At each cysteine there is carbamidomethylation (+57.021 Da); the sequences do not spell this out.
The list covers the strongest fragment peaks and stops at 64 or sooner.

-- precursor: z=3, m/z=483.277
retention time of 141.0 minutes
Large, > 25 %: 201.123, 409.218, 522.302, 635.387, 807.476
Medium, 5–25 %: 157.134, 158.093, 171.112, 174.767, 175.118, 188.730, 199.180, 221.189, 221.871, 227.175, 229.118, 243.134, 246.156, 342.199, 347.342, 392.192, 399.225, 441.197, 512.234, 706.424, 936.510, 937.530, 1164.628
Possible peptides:
  GLIDLETALLYAR [99%]
PTMs: none
Formula: C66H110N16O20
Calculated monoisotopic mass: 1446.8082 Da
Intensity explained: 88%
Bond coverage: 11 of 12
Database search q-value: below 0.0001
Protein: Twitching mobility protein (pilU, O67906)
Position in protein: 332-344
Labelled peaks: y4 (522.302), y3 (409.218), y5 (635.387), int. ID-CO (201.123), y7 (807.476), y1 (175.118), y6 (706.424), b2 (171.112), int. ID (229.118), int. LI-CO (199.180), y8 (936.510), y2 (246.156), y10 (1164.628), b4 (399.225), int. LE (243.134), y3-NH3 (392.192), int. LI (227.175), y1-NH3 (158.093), int. LID (342.199)

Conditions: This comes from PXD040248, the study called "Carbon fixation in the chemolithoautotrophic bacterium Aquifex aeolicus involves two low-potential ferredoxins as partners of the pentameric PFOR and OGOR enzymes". Species: Aquifex aeolicus. Sample details: strain: VF5; material: cells; medium: SME mineral medium with H2/CO2 and thiosulfate; time: late exponential phase; extract: soluble fraction. The peptides come from proteins digested with trypsin. Acquisition details: instrument Q Exactive, fragmentation HCD.